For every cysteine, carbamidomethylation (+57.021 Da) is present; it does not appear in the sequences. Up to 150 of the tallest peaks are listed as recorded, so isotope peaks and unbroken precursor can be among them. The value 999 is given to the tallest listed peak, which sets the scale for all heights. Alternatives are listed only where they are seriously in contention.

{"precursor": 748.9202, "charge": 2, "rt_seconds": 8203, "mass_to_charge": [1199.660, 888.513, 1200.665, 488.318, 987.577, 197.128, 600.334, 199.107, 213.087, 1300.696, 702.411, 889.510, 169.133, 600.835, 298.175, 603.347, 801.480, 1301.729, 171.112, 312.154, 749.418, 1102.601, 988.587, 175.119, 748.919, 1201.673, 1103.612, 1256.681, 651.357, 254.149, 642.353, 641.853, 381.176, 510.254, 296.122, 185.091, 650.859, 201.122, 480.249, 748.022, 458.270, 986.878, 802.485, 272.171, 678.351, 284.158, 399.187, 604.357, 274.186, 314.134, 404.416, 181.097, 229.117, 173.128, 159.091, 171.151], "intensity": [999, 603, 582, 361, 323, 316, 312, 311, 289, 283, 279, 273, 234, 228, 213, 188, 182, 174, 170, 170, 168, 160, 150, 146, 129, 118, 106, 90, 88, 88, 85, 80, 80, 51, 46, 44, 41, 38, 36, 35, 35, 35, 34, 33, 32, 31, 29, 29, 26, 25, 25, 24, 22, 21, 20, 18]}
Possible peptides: {"VPTPDVSVVDLTVR": "99%"}
Formula: C66H113N17O22; Precursor error: +0.8 ppm; Intensity explained: 90%; Precursor neutral mass: 1495.826 Da
Ions assigned:
| m/z | ion |
|---|---|
| 175.119 | y1 +R |
| 274.186 | y2 +V |
| 488.318 | y4 +LT |
| 603.347 | y5 +D |
| 702.411 | y6 +V |
| 801.480 | y7 +V |
| 888.513 | y8 +S |
| 987.577 | y9 +V |
| 1102.601 | y10 +D |
| 1199.660 | y11 +P |
| 600.334 | y11^2 |
| 1300.696 | y12 +T |
| 650.859 | y12^2 |
| 197.128 | b2 +VP |
| 298.175 | b3 +T |
| 510.254 | b5 +PD |
| 641.853 | y12-H2O^2 |
| 169.133 | a2 |
| 748.919 | prec^2 |
| 171.112 | int. PT-CO |
| 173.128 | int. TV-CO |
| 181.097 | int. PT-H2O |
| 185.091 | int. PD-CO |
| 199.107 | int. PT |
| 201.122 | int. TV |
| 213.087 | int. PD |
| 229.117 | int. DL |
| 296.122 | int. TPD-H2O |
| 312.154 | int. PDV |
| 314.134 | int. TPD |
| 399.187 | int. PDVS |
| 600.835 | y11^2 iso1 |
| 642.353 | y12-H2O^2 iso1 |
| 749.418 | prec^2 iso1 |
| 802.485 | y7 iso1 |
| 889.510 | y8 iso1 |
| 988.587 | y9 iso1 |
| 1103.612 | y10 iso1 |
| 1200.665 | y11 iso1 |
| 1201.673 | y11 iso2 |

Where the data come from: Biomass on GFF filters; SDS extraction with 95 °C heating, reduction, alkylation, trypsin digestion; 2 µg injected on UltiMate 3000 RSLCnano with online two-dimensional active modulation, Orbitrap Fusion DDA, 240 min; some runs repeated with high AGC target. Experimental condition: organism: marine phytoplankton community (marine metagenome); material: seawater particulate biomass on GFF filter; setting: coastal Antarctic surface ocean, shipboard incubation; treatment: unamended control. Digestion of the proteins employed trypsin. The mass spectrometer was Orbitrap Fusion.